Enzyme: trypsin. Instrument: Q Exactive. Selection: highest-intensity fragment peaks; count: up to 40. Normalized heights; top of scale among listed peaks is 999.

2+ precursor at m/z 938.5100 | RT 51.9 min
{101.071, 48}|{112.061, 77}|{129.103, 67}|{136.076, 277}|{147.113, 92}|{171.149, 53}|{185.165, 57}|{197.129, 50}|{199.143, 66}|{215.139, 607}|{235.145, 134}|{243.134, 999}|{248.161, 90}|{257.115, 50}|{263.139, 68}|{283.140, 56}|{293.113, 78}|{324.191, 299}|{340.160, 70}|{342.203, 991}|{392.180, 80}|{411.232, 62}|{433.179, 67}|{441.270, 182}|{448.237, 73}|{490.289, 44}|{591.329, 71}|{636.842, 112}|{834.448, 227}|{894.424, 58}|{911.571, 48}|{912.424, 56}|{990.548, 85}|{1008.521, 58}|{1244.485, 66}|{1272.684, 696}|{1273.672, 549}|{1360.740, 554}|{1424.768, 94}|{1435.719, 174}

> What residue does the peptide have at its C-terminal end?
K = lysine.

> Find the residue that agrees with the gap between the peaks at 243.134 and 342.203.
Subtraction gives 99.069, which matches the residue mass of valine (V) (99.068).

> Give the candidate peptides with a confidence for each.
EIVVYPGQGVGSVTEITK [very high]

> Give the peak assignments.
{"immonium Q": 101.071, "y1-H2O": 129.103, "immonium Y": 136.076, "y1": 147.113, "int(VV-CO)": 171.149, "int(VV)": 199.143, "a2": 215.139, "int(VY-CO)": 235.145, "b2": 243.134, "y2": 248.161, "int(VY)": 263.139, "int(PGQ)": 283.140, "b3-H2O": 324.191, "int(PGQG)": 340.160, "b3": 342.203, "b4": 441.270, "y4": 490.289, "y5": 591.329, "y13++": 636.842, "y8": 834.448, "y10": 990.548, "y13": 1272.684, "y14": 1435.719}

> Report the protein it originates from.
Transcriptional regulator (TPE_1909, S6A0V2, Treponema pedis), residues 11 to 28.

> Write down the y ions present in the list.
y1, y2, y4, y5, y8, y10, y13 and y14.